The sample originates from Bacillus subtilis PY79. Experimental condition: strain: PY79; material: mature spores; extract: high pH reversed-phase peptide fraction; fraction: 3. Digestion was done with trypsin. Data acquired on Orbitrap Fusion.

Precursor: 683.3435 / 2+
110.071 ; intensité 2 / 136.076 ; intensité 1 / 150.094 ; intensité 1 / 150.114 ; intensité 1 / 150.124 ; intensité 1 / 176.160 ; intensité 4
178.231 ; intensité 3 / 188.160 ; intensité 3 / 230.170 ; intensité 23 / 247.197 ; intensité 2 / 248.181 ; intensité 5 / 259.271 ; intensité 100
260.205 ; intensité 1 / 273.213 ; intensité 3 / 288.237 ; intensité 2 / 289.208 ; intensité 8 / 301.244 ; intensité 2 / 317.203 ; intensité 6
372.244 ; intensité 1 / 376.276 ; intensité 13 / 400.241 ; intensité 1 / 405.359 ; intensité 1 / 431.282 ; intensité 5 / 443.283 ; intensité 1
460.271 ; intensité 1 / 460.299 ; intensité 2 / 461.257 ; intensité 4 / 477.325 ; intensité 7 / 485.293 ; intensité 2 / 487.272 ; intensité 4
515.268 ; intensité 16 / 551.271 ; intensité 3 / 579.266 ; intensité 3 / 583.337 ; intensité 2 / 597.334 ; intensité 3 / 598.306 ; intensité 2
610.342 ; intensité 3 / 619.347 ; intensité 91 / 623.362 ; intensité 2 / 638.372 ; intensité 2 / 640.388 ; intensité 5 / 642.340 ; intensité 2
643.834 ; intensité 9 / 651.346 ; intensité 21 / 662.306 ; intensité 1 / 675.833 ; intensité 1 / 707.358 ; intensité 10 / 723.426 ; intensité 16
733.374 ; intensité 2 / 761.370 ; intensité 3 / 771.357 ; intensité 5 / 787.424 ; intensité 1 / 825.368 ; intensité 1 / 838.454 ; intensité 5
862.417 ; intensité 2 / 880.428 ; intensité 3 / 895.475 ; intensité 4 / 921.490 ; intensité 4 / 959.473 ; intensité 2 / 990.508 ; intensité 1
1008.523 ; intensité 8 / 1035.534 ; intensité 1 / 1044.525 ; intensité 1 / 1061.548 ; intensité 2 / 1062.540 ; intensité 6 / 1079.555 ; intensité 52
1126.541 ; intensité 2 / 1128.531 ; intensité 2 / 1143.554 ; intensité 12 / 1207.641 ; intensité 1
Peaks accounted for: 376.276 -> y(1)+ +K(+229.16), 477.325 -> y(2)+ +T, 640.388 -> y(3)+ +Y, 787.424 -> y(4)+ +M(+15.99), 317.203 -> b(1)+ +(+229.16)-S, 579.266 -> b(3)+ +M(+15.99)D, 460.299 -> y(2)-NH3+, 623.362 -> y(3)-NH3+, 723.426 -> y(4)-CH4SO+, 838.454 -> y(5)-CH4SO+, 400.241 -> b(2)-CH4SO+, 515.268 -> b(3)-CH4SO+, 662.306 -> b(4)-CH4SO+, 825.368 -> b(5)-CH4SO+, 289.208 -> a(1)+, 551.271 -> a(3)+, 651.346 -> p-CH4SO++, 136.076 -> immonium Y, 230.170 -> intact tag
Proposed sequence: (+229.16)-SM(+15.99)DM(+15.99)YTK(+229.16)
Est. probability: 90%
Mods: a TMT 6/10/11-plex tag on the N-terminus, oxidation on M2, oxidation on M4 and a TMT 6/10/11-plex tag on K7
Formula: C52[13C]8H98N10[15N]2O19S2
Precursor error: +0.2 ppm
Matched intensity: 26%
Bond coverage: 5 of 6
Source protein: 3-dehydroquinate synthase (aroB, P31102)
Residues: 78-84
Order not fixed by the main ion series: M2-D3